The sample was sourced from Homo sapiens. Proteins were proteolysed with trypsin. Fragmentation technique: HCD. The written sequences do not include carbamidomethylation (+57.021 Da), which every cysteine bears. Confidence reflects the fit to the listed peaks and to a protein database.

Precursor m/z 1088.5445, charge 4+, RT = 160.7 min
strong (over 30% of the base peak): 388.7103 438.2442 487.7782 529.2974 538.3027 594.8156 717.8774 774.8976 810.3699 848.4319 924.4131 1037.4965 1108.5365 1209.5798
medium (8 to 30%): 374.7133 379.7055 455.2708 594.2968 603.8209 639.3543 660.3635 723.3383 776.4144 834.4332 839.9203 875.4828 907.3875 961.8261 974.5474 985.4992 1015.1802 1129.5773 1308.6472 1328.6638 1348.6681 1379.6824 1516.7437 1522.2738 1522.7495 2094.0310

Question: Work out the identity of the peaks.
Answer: b7-H2O(2+) = 379.71, b7(2+) = 388.71, b8(2+) = 438.24, b4 = 455.27, b9(2+) = 487.78, b10-H2O(2+) = 529.30, b10(2+) = 538.30, y5 = 594.30, b11-H2O(2+) = 594.82, b11(2+) = 603.82, b6 = 639.35, b12(2+) = 660.36, b13(2+) = 717.88, y6 = 723.34, b14(2+) = 774.90, b7 = 776.41, y7 = 810.37, b15-NH3(2+) = 839.92, b15(2+) = 848.43, b8 = 875.48, y8-NH3 = 907.39, y8 = 924.41, b9 = 974.55, b28(3+) = 1015.18, y9 = 1037.50, y10 = 1108.54, b20(2+) = 1129.58, y11 = 1209.58, y12 = 1308.65, y25(2+) = 1328.66, y13 = 1379.68, y20 = 2094.03

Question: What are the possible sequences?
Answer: [Carbamyl]-RAALPSHVVTMLDNFPTNLHPMSQLSAAVTALNSESNFAR
P(correct): 0.99

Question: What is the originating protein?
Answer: Citrate synthase, mitochondrial (CS, O75390), residues 144 to 183.